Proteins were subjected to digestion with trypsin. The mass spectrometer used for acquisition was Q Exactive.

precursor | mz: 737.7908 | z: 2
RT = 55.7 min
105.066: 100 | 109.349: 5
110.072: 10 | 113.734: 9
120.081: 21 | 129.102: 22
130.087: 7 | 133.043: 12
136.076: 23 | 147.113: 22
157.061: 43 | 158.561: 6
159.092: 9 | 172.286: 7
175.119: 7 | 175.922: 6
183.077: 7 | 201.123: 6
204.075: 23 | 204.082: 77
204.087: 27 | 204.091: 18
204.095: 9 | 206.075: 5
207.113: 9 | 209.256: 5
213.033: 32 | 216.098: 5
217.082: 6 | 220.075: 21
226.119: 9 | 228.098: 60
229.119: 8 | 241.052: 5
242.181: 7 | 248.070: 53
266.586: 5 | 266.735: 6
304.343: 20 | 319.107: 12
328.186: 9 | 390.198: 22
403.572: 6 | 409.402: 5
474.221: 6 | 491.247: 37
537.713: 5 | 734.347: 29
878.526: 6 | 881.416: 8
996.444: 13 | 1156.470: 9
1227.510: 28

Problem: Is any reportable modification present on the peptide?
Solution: Affirmative: carbamidomethylation on C2 and carbamidomethylation on C4.

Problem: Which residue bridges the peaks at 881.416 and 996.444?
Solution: Here the gap is 115.028, a match for aspartate (D) with its residue mass of 115.027.

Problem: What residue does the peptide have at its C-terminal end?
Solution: K = lysine.

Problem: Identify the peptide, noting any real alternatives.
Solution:
- SC[Carbamidomethyl]AC[Carbamidomethyl]DFGWTNEK - secure

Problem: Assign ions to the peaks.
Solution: 120.08 -> imm F; 129.10 -> y1-H2O; 130.09 -> y1-NH3; 133.04 -> imm C(cam); 147.11 -> y1; 159.09 -> imm W; 220.08 -> a2; 248.07 -> b2; 319.11 -> b3; 390.20 -> y3; 474.22 -> y4-NH3; 491.25 -> y4; 734.35 -> y6; 881.42 -> y7; 996.44 -> y8; 1156.47 -> y9; 1227.51 -> y10

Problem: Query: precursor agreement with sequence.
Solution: +1.2 ppm, based on a calculated m/z of 737.7899.

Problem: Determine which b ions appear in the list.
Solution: b2 and b3.

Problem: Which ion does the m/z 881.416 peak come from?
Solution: Ion y7 is the peak at m/z 881.416: the last 7 residues (FGWTNEK), charge 1+.